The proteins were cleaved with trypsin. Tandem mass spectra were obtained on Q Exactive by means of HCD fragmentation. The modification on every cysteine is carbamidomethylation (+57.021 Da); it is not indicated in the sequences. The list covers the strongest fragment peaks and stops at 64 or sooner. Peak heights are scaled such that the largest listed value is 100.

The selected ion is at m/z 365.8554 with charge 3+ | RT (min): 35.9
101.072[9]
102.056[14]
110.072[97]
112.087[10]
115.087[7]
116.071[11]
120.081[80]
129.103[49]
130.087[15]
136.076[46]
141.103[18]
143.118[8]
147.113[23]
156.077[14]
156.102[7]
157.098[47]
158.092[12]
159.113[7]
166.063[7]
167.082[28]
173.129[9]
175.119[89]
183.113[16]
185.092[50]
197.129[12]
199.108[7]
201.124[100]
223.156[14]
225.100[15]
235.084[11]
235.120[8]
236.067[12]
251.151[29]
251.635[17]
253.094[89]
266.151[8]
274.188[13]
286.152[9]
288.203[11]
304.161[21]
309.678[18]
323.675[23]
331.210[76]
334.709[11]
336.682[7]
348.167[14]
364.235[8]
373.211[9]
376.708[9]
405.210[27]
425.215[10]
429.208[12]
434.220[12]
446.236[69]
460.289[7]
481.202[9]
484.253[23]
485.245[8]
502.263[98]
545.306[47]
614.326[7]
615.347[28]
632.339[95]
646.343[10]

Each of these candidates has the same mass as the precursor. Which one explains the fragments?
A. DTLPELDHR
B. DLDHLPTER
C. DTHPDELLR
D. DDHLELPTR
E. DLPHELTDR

B, which is DLDHLPTER. The number of matched b and y ions is 1 for A, 9 for B, 2 for C, 3 for D and 2 for E.

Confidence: high, 99%
Peaks accounted for:
102.056,immonium E
110.072,immonium H
112.087,immonium R-NH3
158.092,y1-NH3
175.119,y1
201.124,a2
251.635,y4++
286.152,y2-H2O
304.161,y2
376.708,y6++
405.210,y3
425.215,y7-H2O++
434.220,y7++
481.202,b4
484.253,y4-H2O
502.263,y4
615.347,y5